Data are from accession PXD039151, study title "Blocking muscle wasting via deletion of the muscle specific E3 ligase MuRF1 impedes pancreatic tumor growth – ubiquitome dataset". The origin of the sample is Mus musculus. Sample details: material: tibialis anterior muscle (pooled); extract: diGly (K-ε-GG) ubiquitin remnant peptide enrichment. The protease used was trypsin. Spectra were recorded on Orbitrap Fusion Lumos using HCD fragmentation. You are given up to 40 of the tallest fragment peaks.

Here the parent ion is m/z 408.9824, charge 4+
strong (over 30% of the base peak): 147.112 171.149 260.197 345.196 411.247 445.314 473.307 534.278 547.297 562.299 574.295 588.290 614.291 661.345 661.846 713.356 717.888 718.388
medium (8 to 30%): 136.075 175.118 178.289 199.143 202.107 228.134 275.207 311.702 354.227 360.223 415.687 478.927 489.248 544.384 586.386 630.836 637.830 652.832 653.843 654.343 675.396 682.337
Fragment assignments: 147.112 y1 +K, 260.197 y2 +I, 411.247 y6^2, 661.345 y11^2, 717.888 y12^2 +L, 478.927 y12^3, 199.143 b2 +VV, 652.832 y11-NH3^2, 171.149 a2, 562.299 YRLE internal, 136.075 imm Y, 661.846 y11^2 isotope, 718.388 y12^2 isotope
Ranked matches:
1. VVLGDRGDYRLEIK	highly likely
Modified residues: none
Molecular formula: C72H121N21O22
Theoretical neutral mass: 1631.8995 Da
Mass error: +0.6 ppm
Backbone bonds with an ion: 5 of 13
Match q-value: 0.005
Precursor neutral mass: 1631.900 Da
Order taken from the database: G4-D8, Y9-E12